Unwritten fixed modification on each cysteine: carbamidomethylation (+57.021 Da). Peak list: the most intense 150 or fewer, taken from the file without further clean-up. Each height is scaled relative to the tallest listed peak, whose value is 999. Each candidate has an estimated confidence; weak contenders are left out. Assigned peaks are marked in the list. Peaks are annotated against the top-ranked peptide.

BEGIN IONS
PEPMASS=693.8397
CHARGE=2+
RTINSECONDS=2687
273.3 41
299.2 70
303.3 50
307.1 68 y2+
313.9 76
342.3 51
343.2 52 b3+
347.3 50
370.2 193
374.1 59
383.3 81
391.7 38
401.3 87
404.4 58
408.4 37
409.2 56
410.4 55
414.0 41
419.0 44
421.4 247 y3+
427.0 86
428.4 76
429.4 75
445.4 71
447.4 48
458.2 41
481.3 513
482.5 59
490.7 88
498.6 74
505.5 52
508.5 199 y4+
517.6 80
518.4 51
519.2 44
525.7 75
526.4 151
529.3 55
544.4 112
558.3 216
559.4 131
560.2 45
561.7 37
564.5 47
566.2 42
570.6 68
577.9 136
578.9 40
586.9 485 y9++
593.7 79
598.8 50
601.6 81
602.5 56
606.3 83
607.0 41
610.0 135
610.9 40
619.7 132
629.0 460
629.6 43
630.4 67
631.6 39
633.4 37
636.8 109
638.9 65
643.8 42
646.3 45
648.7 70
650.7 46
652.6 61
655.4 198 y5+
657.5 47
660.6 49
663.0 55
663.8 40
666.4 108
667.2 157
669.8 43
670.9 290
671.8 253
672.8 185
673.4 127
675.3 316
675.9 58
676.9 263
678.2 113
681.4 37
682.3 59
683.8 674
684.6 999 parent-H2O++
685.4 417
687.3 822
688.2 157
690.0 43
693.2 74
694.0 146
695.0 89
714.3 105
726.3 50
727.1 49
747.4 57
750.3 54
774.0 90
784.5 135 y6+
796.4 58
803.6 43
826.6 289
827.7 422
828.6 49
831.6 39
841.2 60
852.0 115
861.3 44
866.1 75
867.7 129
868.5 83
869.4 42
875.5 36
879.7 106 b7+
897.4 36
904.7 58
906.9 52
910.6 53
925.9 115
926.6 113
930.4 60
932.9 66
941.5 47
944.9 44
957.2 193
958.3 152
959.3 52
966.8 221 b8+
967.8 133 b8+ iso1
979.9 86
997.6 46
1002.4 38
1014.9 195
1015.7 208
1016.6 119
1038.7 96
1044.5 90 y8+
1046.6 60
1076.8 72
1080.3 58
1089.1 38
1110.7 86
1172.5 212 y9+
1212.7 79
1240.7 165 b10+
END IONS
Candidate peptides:
1. TLQFLEFSNCK: 0.99
Mods: only the fixed ones
Elemental formula: C62H95N15O19S
Theoretical neutral mass: 1385.6649 Da
Error: -0.1 ppm
Share of listed intensity explained: 19%
Residues whose order the peaks leave open: T1-L2, F4-L5

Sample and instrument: Protein extraction and digestion followed by LC-MS/MS on an LTQ Orbitrap. Recorded for this sample: organism: Glycine max (soybean). Digestion enzyme: trypsin. Mass spectrometer used: LTQ Orbitrap. Low-resolution MS/MS; allow 0.5 m/z on fragment masses.